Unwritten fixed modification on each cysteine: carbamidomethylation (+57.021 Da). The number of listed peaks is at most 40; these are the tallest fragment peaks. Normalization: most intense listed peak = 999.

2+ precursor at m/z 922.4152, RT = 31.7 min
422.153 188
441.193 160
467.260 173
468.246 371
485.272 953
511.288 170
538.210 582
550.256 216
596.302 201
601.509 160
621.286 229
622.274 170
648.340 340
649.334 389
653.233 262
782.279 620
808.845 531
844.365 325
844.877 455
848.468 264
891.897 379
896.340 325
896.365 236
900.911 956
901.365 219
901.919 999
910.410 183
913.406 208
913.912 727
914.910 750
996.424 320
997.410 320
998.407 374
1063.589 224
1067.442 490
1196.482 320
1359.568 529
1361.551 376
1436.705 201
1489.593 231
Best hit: (carb)-LAKEYEATLEDCCAK (probable)
Modified residues: carbamylation on the N-terminus | Chemical formula: C76H122N20O29S2 | Calculated mass: 1842.8128 Da | Precursor error: +1.7 ppm | Observed mass: 1842.816 Da | Residues the ladder does not order: K3-E4, T8-L9, C12-K15
Ions assigned:
422.153 188 EYE internal
441.193 160 ?
467.260 173 b(4)-H2O
468.246 371 b(4)-NH3
485.272 953 b(4)
511.288 170 ?
538.210 582 y(4)
550.256 216 ?
596.302 201 b(10)++
601.509 160 ?
621.286 229 ?
622.274 170 ?
648.340 340 b(5)
649.334 389 ?
653.233 262 y(5)
782.279 620 y(6)
808.845 531 y(13)++
844.365 325 y(14)++
844.877 455 ?
848.468 264 ?
891.897 379 ?
896.340 325 ?
896.365 236 ?
900.911 956 ?
901.365 219 ?
901.919 999 ?
910.410 183 ?
913.406 208 precursor-H2O++
913.912 727 precursor-NH3++
914.910 750 ?
996.424 320 y(8)
997.410 320 ?
998.407 374 ?
1063.589 224 ?
1067.442 490 y(9)
1196.482 320 y(10)
1359.568 529 y(11)
1361.551 376 ?
1436.705 201 ?
1489.593 231 ?

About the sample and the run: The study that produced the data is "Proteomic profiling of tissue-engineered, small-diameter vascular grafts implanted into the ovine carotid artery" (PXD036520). Derived from Ovis aries. Cleavage enzyme: trypsin. For these measurements the instrument was timsTOF Pro.